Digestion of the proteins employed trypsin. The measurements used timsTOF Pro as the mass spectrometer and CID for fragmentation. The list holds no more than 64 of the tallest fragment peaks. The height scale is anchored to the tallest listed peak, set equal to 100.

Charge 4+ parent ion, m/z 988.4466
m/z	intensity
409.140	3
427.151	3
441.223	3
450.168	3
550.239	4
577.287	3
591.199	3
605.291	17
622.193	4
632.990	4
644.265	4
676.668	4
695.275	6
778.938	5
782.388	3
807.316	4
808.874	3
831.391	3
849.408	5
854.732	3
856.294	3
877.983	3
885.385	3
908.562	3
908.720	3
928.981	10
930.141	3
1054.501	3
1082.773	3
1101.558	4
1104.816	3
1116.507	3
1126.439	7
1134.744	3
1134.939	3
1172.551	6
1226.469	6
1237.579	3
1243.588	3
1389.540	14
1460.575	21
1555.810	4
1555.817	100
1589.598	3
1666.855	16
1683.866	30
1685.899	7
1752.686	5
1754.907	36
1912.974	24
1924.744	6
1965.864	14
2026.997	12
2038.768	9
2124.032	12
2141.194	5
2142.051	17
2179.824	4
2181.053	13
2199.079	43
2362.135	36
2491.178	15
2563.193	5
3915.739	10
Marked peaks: 908.562 -> y8, 1555.817 -> y14, 1683.866 -> y15, 1754.907 -> y16, 1912.974 -> y18, 676.668 -> y19+++, 2142.051 -> y20, 2199.079 -> y21, 2362.135 -> y22, 2491.178 -> y23, 854.732 -> y24+++, 605.291 -> b6, 1226.469 -> b11, 1389.540 -> b12, 1460.575 -> b13, 1589.598 -> b14, 1752.686 -> b15, 2038.768 -> b18, 1666.855 -> y15-NH3, 2124.032 -> y20-H2O, 2181.053 -> y21-H2O, 1172.551 -> y22-H2O++, 1237.579 -> y23-NH3++, 2179.824 -> b20-NH3
Possible sequences:
#1 YGLDGVDFDDEYAEYGNN[Deamidated]GTAQPNDSSFVHLVTALR	about even, 55%
#2 YGLDGVDFDDEYAEYGNNGTAQPNDSSFVHLVTALR as its M+1 isotope	less likely, 25%
#3 YGLDGVDFDDEYAEYGN[Deamidated]NGTAQPNDSSFVHLVTALR	less likely, 5%